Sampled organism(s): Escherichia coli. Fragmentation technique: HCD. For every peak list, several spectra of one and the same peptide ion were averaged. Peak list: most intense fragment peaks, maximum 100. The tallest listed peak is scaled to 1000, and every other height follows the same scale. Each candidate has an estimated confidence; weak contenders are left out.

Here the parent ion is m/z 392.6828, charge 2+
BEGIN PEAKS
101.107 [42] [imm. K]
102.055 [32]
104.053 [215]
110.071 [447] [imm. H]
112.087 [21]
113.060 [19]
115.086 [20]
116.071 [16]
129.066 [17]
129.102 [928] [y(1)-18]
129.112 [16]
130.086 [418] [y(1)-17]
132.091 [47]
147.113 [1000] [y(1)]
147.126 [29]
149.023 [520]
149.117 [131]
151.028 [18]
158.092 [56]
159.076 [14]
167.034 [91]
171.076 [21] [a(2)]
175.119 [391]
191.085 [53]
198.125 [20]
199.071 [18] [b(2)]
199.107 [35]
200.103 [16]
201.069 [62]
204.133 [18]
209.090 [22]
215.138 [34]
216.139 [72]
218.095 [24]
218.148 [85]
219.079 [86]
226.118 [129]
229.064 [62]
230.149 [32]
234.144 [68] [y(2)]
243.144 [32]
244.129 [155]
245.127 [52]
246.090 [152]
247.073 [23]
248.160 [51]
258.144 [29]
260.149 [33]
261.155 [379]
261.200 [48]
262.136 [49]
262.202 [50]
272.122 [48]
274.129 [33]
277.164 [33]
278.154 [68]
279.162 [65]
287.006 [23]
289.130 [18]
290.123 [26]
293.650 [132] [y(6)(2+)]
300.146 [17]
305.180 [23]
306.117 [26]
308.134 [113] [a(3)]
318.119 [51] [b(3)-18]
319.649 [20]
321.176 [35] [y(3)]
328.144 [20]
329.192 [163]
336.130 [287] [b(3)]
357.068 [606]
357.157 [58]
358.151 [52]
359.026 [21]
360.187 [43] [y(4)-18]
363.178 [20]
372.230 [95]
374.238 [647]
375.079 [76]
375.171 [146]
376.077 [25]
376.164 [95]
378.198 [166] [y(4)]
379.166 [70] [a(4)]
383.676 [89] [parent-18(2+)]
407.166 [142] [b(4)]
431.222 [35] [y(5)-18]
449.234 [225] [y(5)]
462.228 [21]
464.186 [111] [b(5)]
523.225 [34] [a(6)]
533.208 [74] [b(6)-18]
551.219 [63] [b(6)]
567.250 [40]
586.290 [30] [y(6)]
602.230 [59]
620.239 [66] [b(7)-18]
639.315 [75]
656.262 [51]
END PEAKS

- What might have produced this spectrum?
  Q[Gln->pyro-Glu]SHAGSSK
Probability: 99%
Close rivals: none found

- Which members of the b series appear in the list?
  b2, b3, b4, b5 and b6.